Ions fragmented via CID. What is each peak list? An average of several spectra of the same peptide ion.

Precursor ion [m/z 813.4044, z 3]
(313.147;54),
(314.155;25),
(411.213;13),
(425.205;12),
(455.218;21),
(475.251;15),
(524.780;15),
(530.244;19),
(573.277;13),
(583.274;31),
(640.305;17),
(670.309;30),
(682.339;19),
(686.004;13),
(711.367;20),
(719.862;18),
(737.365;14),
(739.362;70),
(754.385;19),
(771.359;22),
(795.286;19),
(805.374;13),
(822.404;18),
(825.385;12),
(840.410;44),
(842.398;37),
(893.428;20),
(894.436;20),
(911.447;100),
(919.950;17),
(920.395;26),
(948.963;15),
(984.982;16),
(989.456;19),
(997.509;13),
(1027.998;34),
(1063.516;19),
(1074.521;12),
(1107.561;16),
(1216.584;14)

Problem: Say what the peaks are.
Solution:
mz,ion
911.447,b10
739.362,b8
313.147,y2
840.410,b9
842.398,y8
583.274,b6
670.309,y6
314.155,y2 13C
771.359,y7
455.218,b5
711.367,a8
894.436,b10-H2O 13C
893.428,b10-H2O
989.456,y9
822.404,b9-H2O
1107.561,b12
411.213,internal PVVD
425.205,internal PQAQ

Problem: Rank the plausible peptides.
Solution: SAPQAQGVTAPVVDQFATSQAAFF
ID confidence: very high
Also possible: none

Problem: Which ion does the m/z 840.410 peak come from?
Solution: m/z 840.410, ion b9, the first 9 residues (SAPQAQGVT), charge 1+.

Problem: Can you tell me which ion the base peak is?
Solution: You are looking at b10 at m/z 911.447, which corresponds to the first 10 residues (SAPQAQGVTA), charge 1+.

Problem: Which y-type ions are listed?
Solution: y2, y6, y7, y8 and y9.